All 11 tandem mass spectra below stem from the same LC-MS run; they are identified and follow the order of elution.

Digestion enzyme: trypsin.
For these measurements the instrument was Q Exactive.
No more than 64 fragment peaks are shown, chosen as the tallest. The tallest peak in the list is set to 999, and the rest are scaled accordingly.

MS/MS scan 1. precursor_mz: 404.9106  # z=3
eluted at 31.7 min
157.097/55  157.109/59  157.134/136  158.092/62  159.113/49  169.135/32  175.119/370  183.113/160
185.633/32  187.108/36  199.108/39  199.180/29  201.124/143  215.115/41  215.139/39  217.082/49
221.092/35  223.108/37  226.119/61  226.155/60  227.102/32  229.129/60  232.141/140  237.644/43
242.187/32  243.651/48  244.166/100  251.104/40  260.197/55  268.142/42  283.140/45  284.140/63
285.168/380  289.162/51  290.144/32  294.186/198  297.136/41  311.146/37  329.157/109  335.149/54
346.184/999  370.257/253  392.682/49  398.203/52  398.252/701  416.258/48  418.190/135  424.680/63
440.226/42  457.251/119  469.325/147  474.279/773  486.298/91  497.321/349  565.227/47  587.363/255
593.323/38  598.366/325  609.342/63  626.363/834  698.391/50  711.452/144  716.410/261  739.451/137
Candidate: RQLVELKNGR, 0.99
Modified residues: none | Calculated monoisotopic mass: 1211.7099 Da | Intensity explained: 76% | Bond coverage: 8 of 9 | Observed mass: 1211.710 Da
Fragment ions:
* 175.119 = y1
* 232.141 = y2
* 346.184 = y3
* 474.279 = y4
* 237.644 = y4++
* 587.363 = y5
* 294.186 = y5++
* 716.410 = y6
* 285.168 = b2
* 398.252 = b3
* 497.321 = b4
* 626.363 = b5
* 739.451 = b6
* 157.109 = y1-H2O
* 158.092 = y1-NH3
* 215.115 = y2-NH3
* 329.157 = y3-NH3
* 457.251 = y4-NH3
* 229.129 = y4-NH3++
* 698.391 = y6-H2O
* 268.142 = b2-NH3
* 609.342 = b5-NH3
* 370.257 = a3
* 469.325 = a4
* 598.366 = a5
* 711.452 = a6
* 242.187 = internal LK

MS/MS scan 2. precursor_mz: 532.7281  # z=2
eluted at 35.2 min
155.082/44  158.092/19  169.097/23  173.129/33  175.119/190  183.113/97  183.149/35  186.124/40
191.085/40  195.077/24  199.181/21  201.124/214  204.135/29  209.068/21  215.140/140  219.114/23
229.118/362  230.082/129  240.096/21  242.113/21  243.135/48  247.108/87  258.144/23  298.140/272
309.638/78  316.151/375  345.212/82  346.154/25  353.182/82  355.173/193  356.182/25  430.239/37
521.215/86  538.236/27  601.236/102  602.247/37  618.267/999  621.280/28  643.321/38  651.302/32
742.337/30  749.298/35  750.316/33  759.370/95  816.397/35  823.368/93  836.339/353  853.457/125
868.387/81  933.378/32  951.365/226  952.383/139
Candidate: IDSMPGC[Carbamidomethyl]ER, 0.99
Modified residues: carbamidomethylation on C7 | Calculated monoisotopic mass: 1063.4427 Da | Intensity explained: 61% | Bond coverage: 6 of 8 | Observed mass: 1063.442 Da
Fragment ions:
* 175.119 = y1
* 521.215 = y4
* 618.267 = y5
* 309.638 = y5++
* 836.339 = y7
* 951.365 = y8
* 229.118 = b2
* 316.151 = b3
* 158.092 = y1-NH3
* 601.236 = y5-NH3
* 298.140 = b3-H2O
* 201.124 = a2
* 155.082 = internal PG

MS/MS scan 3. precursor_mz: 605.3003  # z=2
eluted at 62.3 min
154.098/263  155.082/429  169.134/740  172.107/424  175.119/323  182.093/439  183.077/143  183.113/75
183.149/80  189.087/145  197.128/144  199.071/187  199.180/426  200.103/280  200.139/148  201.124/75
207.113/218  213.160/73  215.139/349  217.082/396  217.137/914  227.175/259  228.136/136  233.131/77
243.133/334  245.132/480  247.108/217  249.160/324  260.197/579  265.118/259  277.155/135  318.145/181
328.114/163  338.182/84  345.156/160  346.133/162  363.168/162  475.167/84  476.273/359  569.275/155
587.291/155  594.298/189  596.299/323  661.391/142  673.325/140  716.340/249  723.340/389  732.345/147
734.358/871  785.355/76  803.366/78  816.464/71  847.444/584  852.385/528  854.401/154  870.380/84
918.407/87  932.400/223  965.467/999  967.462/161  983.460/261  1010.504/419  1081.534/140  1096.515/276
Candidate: IMLEEQQYR, 0.99
Modified residues: none | Calculated monoisotopic mass: 1208.5860 Da | Intensity explained: 27% | Bond coverage: 7 of 8 | Observed mass: 1208.586 Da
Fragment ions:
* 175.119 = y1
* 338.182 = y2
* 594.298 = y4
* 723.340 = y5
* 852.385 = y6
* 965.467 = y7
* 1096.515 = y8
* 245.132 = b2
* 854.401 = b7-H2O
* 217.137 = a2
* 596.299 = precursor-H2O++

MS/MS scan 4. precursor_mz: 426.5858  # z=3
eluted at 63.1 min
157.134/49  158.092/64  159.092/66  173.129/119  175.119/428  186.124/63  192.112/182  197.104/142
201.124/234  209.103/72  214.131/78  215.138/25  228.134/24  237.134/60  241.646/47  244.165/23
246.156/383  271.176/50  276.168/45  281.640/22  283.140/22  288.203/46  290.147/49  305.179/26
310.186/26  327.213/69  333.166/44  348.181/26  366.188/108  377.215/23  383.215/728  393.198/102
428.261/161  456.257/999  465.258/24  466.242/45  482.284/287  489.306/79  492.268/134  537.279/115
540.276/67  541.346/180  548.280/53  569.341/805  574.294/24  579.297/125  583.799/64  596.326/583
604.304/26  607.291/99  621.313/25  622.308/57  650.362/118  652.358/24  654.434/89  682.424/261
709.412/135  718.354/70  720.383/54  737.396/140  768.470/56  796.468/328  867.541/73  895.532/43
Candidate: GRLEILNVHAR, 0.99
Modified residues: none | Calculated monoisotopic mass: 1276.7364 Da | Intensity explained: 75% | Bond coverage: 9 of 10 | Observed mass: 1276.736 Da
Fragment ions:
* 175.119 = y1
* 246.156 = y2
* 383.215 = y3
* 192.112 = y3++
* 482.284 = y4
* 241.646 = y4++
* 596.326 = y5
* 709.412 = y6
* 214.131 = b2
* 327.213 = b3
* 456.257 = b4
* 569.341 = b5
* 682.424 = b6
* 796.468 = b7
* 895.532 = b8
* 158.092 = y1-NH3
* 366.188 = y3-NH3
* 465.258 = y4-NH3
* 579.297 = y5-NH3
* 197.104 = b2-NH3
* 310.186 = b3-NH3
* 276.168 = b5-H2O++
* 428.261 = a4
* 541.346 = a5
* 654.434 = a6
* 768.470 = a7
* 867.541 = a8
* 209.103 = internal HA
* 228.134 = internal LN
* 237.134 = internal VH

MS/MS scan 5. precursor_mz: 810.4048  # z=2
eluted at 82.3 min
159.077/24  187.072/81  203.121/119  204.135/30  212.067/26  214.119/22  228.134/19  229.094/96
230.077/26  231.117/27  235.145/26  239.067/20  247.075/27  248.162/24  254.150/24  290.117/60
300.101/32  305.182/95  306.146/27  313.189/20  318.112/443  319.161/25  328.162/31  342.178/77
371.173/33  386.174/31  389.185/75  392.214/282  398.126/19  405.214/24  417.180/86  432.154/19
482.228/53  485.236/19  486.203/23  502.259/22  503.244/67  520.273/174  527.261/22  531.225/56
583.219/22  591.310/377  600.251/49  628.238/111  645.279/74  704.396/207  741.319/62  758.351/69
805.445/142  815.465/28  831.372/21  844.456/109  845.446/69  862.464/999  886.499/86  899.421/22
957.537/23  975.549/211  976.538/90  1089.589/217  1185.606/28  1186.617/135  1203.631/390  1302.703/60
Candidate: ADMVNNLGTIAQSGTK, 0.99
Modified residues: none | Calculated monoisotopic mass: 1618.7985 Da | Intensity explained: 84% | Bond coverage: 13 of 15 | Observed mass: 1618.795 Da
Fragment ions:
* 248.162 = y2
* 305.182 = y3
* 392.214 = y4
* 520.273 = y5
* 591.310 = y6
* 704.396 = y7
* 805.445 = y8
* 862.464 = y9
* 975.549 = y10
* 1089.589 = y11
* 1203.631 = y12
* 1302.703 = y13
* 187.072 = b2
* 318.112 = b3
* 417.180 = b4
* 531.225 = b5
* 758.351 = b7
* 502.259 = y5-H2O
* 503.244 = y5-NH3
* 844.456 = y9-H2O
* 957.537 = y10-H2O
* 1186.617 = y12-NH3
* 300.101 = b3-H2O
* 628.238 = b6-NH3
* 741.319 = b7-NH3
* 159.077 = a2
* 290.117 = a3
* 389.185 = a4
* 203.121 = internal MV-CO
* 214.119 = internal VN
* 228.134 = internal NL
* 229.094 = internal NN
* 231.117 = internal MV
* 247.075 = internal DM
* 313.189 = internal IAQ
* 328.162 = internal VNN
* 342.178 = internal NNL

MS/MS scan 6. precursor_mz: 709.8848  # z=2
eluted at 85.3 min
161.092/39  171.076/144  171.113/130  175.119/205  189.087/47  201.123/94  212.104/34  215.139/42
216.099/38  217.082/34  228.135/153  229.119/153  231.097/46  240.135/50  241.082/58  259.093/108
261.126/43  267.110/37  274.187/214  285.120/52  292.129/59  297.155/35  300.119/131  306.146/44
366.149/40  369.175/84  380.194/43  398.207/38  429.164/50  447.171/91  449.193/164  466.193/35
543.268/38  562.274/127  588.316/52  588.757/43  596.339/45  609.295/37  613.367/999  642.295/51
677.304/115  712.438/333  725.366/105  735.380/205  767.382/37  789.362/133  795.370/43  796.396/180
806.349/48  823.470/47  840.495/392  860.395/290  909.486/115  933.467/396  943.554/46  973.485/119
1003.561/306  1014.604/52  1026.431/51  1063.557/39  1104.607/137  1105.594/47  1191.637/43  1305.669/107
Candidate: IGGSTYQVPLEVR, 0.99
Modified residues: none | Calculated monoisotopic mass: 1417.7565 Da | Intensity explained: 49% | Bond coverage: 9 of 12 | Observed mass: 1417.755 Da
Fragment ions:
* 175.119 = y1
* 274.187 = y2
* 613.367 = y5
* 712.438 = y6
* 840.495 = y7
* 1003.561 = y8
* 1104.607 = y9
* 1191.637 = y10
* 171.113 = b2
* 228.135 = b3
* 596.339 = y5-NH3
* 823.470 = y7-NH3
* 297.155 = b4-H2O
* 398.207 = b5-H2O
* 161.092 = internal ST-CO
* 171.076 = internal ST-H2O
* 189.087 = internal ST
* 201.123 = internal EV-CO
* 229.119 = internal EV
* 292.129 = internal YQ

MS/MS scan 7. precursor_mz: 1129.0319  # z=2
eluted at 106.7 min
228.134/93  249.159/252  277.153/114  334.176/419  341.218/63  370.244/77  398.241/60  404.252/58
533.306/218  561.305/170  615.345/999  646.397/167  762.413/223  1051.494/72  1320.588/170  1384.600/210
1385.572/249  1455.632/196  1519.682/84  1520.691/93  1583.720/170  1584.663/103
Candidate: IYGLGGIQAGEM[Oxidation]C[Carbamidomethyl]EFPNSGIK, 0.90
Modified residues: oxidation on M12 and carbamidomethylation on C13 | Calculated monoisotopic mass: 2256.0555 Da | Intensity explained: 81% | Bond coverage: 9 of 20 | Observed mass: 2256.049 Da
Fragment ions:
* 404.252 = y4
* 615.345 = y6
* 762.413 = y7
* 1051.494 = y9
* 1384.600 = y12
* 1455.632 = y13
* 277.153 = b2
* 334.176 = b3
* 561.305 = b6
* 1320.588 = y12-CH4SO
* 1519.682 = y14-CH4SO
* 249.159 = a2
* 533.306 = a6
* 228.134 = internal GLG
* 341.218 = internal LGGI
* 1520.691 = y14-CH4SO isotope

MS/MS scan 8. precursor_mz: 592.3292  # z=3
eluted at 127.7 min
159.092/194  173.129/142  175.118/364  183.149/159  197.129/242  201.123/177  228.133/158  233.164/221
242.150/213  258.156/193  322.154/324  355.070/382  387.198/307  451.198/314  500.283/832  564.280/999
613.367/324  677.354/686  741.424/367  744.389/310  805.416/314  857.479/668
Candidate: IKGSTGEALLQLLEM[Oxidation]R, 0.99
Modified residues: oxidation on M15 | Calculated monoisotopic mass: 1773.9659 Da | Intensity explained: 79% | Bond coverage: 8 of 15 | Observed mass: 1773.966 Da
Fragment ions:
* 175.118 = y1
* 322.154 = y2
* 451.198 = y3
* 564.280 = y4
* 677.354 = y5
* 805.416 = y6
* 744.389 = b8
* 857.479 = b9
* 258.156 = y2-CH4SO
* 387.198 = y3-CH4SO
* 500.283 = y4-CH4SO
* 613.367 = y5-CH4SO
* 741.424 = y6-CH4SO
* 242.150 = internal LQ

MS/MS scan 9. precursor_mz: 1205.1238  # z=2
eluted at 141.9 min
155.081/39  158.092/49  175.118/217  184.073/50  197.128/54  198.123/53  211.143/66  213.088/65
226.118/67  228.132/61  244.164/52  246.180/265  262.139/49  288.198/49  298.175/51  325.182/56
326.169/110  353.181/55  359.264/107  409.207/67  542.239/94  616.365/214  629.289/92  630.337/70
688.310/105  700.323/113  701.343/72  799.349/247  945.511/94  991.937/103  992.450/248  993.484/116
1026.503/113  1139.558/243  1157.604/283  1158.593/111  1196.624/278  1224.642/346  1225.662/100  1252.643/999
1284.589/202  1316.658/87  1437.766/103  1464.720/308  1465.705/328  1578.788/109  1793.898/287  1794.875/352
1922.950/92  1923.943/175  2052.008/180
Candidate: MRLTQGAFSFLPDLTDEQIVK, 0.90
Modified residues: none | Calculated monoisotopic mass: 2408.2410 Da | Intensity explained: 47% | Bond coverage: 8 of 20 | Observed mass: 2408.233 Da
Fragment ions:
* 246.180 = y2
* 359.264 = y3
* 616.365 = y5
* 945.511 = y8
* 1157.604 = y10
* 630.337 = b5
* 1139.558 = b10
* 1252.643 = b11
* 1464.720 = b13
* 1793.898 = b16
* 1922.950 = b17
* 1196.624 = precursor-NH3++
* 211.143 = internal LP
* 213.088 = internal PD
* 326.169 = internal LPD
* 1923.943 = b17 isotope

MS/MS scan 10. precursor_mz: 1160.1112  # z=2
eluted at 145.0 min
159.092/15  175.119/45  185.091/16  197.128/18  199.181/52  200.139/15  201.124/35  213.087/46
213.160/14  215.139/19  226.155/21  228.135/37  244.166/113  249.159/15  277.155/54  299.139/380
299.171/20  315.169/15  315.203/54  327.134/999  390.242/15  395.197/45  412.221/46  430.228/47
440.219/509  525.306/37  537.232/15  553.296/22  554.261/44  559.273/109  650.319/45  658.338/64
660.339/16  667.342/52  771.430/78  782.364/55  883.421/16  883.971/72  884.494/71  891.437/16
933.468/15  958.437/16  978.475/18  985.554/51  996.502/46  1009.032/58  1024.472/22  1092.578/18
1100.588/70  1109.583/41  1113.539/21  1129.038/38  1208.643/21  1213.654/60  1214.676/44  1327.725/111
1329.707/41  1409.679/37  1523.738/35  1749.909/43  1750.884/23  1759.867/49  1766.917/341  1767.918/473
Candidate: YYLLPDNLNLDTLLVEDAPK, 0.99
Modified residues: none | Calculated monoisotopic mass: 2318.2046 Da | Intensity explained: 82% | Bond coverage: 14 of 19 | Observed mass: 2318.208 Da
Fragment ions:
* 244.166 = y2
* 315.203 = y3
* 430.228 = y4
* 559.273 = y5
* 658.338 = y6
* 771.430 = y7
* 884.494 = y8
* 985.554 = y9
* 1100.588 = y10
* 1213.654 = y11
* 1327.725 = y12
* 1766.917 = y16
* 883.971 = y16++
* 327.134 = b2
* 440.219 = b3
* 553.296 = b4
* 226.155 = y2-H2O
* 1749.909 = y16-NH3
* 299.139 = a2
* 412.221 = a3
* 525.306 = a4
* 185.091 = internal PD-CO
* 197.128 = internal TL-H2O
* 200.139 = internal NL-CO
* 213.087 = internal PD
* 213.160 = internal LV
* 215.139 = internal TL
* 228.135 = internal NL
* 249.159 = internal YL-CO
* 277.155 = internal YL
* 390.242 = internal YLL
* 554.261 = internal PDNLN
* 667.342 = internal PDNLNL
* 1767.918 = y16 isotope

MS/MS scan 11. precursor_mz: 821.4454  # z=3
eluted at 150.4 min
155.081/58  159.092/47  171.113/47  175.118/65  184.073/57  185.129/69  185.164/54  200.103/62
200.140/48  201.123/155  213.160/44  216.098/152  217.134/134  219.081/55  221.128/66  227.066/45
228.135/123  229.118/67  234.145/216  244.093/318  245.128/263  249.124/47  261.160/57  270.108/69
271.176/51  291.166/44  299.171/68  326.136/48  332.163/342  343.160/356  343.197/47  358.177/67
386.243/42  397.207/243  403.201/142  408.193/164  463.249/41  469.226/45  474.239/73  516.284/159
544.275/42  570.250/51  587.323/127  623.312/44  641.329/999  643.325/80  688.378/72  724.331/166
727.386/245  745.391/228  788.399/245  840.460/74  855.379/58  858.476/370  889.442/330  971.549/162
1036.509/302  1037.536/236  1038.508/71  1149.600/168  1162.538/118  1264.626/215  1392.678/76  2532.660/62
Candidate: IAM[Oxidation]LAATGLIVQDLFTFPFYSK, 0.90
Modified residues: oxidation on M3 | Calculated monoisotopic mass: 2461.2967 Da | Intensity explained: 80% | Bond coverage: 18 of 21 | Observed mass: 2461.314 Da
Fragment ions:
* 234.145 = y2
* 397.207 = y3
* 544.275 = y4
* 641.329 = y5
* 788.399 = y6
* 889.442 = y7
* 1036.509 = y8
* 1149.600 = y9
* 1264.626 = y10
* 1392.678 = y11
* 185.129 = b2
* 332.163 = b3
* 516.284 = b5
* 587.323 = b6
* 688.378 = b7
* 745.391 = b8
* 858.476 = b9
* 971.549 = b10
* 623.312 = y5-H2O
* 727.386 = b8-H2O
* 840.460 = b9-H2O
* 171.113 = internal GL
* 185.164 = internal IV-CO
* 200.140 = internal VQ-CO
* 201.123 = internal DL-CO
* 213.160 = internal IV
* 216.098 = internal QD-CO
* 217.134 = internal FP-CO
* 219.081 = internal AM[Oxidation]
* 221.128 = internal FT-CO
* 228.135 = internal VQ
* 229.118 = internal DL
* 244.093 = internal QD
* 245.128 = internal FP
* 249.124 = internal FT
* 261.160 = internal LF
* 343.160 = internal VQD
* 343.197 = internal ATGL
* 403.201 = internal AM[Oxidation]LA
* 408.193 = internal PFY